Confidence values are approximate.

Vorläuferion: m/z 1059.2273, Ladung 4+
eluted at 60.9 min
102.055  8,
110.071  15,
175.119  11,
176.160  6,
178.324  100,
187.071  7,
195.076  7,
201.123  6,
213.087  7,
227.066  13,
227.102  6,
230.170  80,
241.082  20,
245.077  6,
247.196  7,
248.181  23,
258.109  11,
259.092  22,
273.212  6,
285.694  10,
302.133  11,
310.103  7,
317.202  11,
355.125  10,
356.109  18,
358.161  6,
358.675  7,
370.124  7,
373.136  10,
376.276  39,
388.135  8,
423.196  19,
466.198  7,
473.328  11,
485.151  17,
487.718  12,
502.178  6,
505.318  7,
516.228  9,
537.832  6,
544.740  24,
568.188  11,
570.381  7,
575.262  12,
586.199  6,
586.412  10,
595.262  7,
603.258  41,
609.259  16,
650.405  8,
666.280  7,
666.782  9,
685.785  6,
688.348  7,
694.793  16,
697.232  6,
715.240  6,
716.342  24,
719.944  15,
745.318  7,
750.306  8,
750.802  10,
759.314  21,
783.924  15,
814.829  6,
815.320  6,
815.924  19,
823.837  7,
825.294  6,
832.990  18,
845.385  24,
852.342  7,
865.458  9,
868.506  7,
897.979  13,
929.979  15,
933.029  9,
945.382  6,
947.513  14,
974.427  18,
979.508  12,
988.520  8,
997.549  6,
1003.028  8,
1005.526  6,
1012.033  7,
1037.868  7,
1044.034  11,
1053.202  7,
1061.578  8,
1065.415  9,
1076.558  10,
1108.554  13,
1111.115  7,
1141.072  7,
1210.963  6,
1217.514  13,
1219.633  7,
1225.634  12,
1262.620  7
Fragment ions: 230.170 -> tag ion; 603.258 -> b3; 376.276 -> y1; 544.740 -> b8²⁺; 716.342 -> b4; 845.385 -> b5; 759.314 -> b12²⁺; 423.196 -> b5²⁺; 815.924 -> y9²⁺; 974.427 -> b6; 609.259 -> b9²⁺; 694.793 -> b11²⁺; 929.979 -> y11²⁺; 110.071 -> imm. H; 783.924 -> y9-CH4SO²⁺; 947.513 -> y12-CH4SO²⁺; 897.979 -> y11-CH4SO²⁺; 1217.514 -> b9; 1108.554 -> y14²⁺; 487.718 -> b6²⁺; 575.262 -> a3; 979.508 -> y12²⁺; 1044.034 -> y13²⁺; 302.133 -> b3²⁺; 317.202 -> b1; 750.802 -> b12-NH3²⁺; 1076.558 -> y14-CH4SO²⁺; 373.136 -> EEGG internal; 865.458 -> y10²⁺; 1065.415 -> b18-H2O²⁺; 666.782 -> b10²⁺ 13C; 516.228 -> b7²⁺; 102.055 -> imm. E; 388.135 -> EEE internal; 750.306 -> b12-H2O²⁺; 666.280 -> b10²⁺; 466.198 -> b2; 370.124 -> EEE-H2O internal; 505.318 -> y2; 1012.033 -> y13-CH4SO²⁺; 358.675 -> b4²⁺; 688.348 -> a4; 823.837 -> b13²⁺; 852.342 -> b14²⁺; 814.829 -> b13-H2O²⁺; 685.785 -> b11-H2O²⁺; 815.320 -> b13-NH3²⁺; 358.161 -> EEV internal; 945.382 -> b16²⁺
Candidates: {"(tmt)-SC(mmts)HLEEGGENGEEGGEEEEVEVSFEEK(tmt)EM(ox)EK(tmt)": 0.99}
Formula: C166[13C]12H276N39[15N]3O70S3 | Calculated monoisotopic mass: 4232.8804 Da | Error: -0.1 ppm | Cleavages seen: 23 of 30 | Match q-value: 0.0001 | Observed mass: 4232.880 Da | Stretches of unproven order: G15-E16, S23-M29

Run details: The sample derives from Mus musculus. Conditions of this sample: strain: C57BL/6J; material: quadriceps muscle; extract: TiO2 phosphopeptide enrichment (acetyl-lysine flow-through); sex: male; mixed groups: young, aged, aged + Corylin, pooled reference. enzyme=trypsin. The instrument was Orbitrap Fusion Lumos.